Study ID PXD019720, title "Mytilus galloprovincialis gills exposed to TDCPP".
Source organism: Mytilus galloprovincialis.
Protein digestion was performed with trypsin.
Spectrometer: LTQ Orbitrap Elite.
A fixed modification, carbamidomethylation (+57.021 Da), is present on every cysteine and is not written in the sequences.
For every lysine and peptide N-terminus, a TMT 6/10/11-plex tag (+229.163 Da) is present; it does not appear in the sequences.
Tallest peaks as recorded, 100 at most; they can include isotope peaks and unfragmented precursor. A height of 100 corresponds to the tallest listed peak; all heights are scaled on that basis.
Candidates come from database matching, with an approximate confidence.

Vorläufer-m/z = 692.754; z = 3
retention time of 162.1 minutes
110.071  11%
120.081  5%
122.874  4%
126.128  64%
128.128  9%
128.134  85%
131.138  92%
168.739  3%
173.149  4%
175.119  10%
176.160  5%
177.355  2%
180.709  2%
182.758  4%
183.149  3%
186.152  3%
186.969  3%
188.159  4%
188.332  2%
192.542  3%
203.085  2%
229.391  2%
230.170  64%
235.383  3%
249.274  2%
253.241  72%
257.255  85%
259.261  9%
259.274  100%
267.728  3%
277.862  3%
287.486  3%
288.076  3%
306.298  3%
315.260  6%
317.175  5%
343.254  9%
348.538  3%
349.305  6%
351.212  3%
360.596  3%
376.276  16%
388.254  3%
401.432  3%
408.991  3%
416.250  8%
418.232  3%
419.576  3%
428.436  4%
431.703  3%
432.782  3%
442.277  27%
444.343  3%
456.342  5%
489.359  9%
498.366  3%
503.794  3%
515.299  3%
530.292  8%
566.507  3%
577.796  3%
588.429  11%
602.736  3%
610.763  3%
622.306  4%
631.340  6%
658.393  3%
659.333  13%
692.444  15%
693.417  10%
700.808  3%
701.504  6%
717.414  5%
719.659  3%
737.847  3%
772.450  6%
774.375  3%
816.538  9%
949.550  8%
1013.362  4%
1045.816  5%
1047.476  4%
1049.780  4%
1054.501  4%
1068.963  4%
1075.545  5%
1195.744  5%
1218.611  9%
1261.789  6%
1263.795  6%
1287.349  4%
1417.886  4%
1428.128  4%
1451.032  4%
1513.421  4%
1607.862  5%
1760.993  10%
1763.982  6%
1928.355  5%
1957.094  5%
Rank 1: WNEPFKDLVIK
Confidence in the match: 90%
Runners-up: -
Modifications: only the fixed ones; Monoisotopic mass: 2075.2388 Da; Matched intensity: 38%; Bond coverage: 7 of 10; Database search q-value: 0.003; Protein match: E3 UFM1-protein ligase 1-like N-terminal domain-containing protein (MGAL_10B083508, A0A8B6DA50); Precursor neutral mass: 2075.240 Da; Residues the ladder does not order: P4-K6, D7-L8
Peak identities:
376.276  y1
489.359  y2
588.429  y3
816.538  y5
416.250  b1
530.292  b2
659.333  b3
388.254  a1
631.340  a3
120.081  imm(F)
230.170  tag ion
126.128  tag reporter
128.128  tag reporter
128.134  tag reporter
131.138  tag reporter